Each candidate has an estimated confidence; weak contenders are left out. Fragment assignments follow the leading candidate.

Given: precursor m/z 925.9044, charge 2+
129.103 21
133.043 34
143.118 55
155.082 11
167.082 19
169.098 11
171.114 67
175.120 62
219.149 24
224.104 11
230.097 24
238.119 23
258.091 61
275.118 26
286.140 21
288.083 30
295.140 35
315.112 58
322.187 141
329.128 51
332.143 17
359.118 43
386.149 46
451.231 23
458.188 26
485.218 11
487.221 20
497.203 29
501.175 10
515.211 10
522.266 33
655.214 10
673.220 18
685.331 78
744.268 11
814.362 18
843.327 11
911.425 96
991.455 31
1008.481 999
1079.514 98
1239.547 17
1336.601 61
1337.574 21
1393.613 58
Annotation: y1 +R 175.120; y2 +F 322.187; y3 +E 451.231; y4 +A 522.266; y5 +Y 685.331; y6 +E 814.362; y7 +P 911.425; y8 +P 1008.481; y9 +A 1079.514; y10 +C[+57.0215] 1239.547; y11 +P 1336.601; y12 +G 1393.613; b2 +VA 171.114; b3 +N[+0.9840] 286.140; b5 +GD 458.188; b6 +G 515.211; b9 +PC[+57.0215]A 843.327; y8-NH3 991.455; b6-H2O 497.203; a2 143.118; int GP 155.082; int AP 169.098; int PC[+57.0215]-CO 230.097; int PC[+57.0215] 258.091; int N[+0.9840]GD 288.083; int GPC[+57.0215] 315.112; int PC[+57.0215]A 329.128; int AN[+0.9840]GD 359.118; int GPC[+57.0215]A 386.149; int PPEY 487.221; Imm-C(cam) 133.043
Leading candidate: VAN[+0.9840]GDGPC[+57.0215]APPEYAEFR [very strong, 99%]
Modifications: deamidation on N3 and carbamidomethylation on C8
Error: +0.1 ppm
Bonds covered: 14 of 16
Neutral mass: 1849.794 Da
Stretches of unproven order: V1-A2, G4-D5

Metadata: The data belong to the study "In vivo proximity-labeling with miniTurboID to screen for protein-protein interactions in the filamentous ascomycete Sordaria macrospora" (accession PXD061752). Sample from Sordaria macrospora. Sample conditions: material: mycelium, biotin affinity-enriched proteins; medium: Biomalt maize medium. Digest: trypsin. What were the spectra measured on? Q Exactive HF. Fragment m/z values are singly charged equivalents where a charge could be assigned, and as recorded otherwise.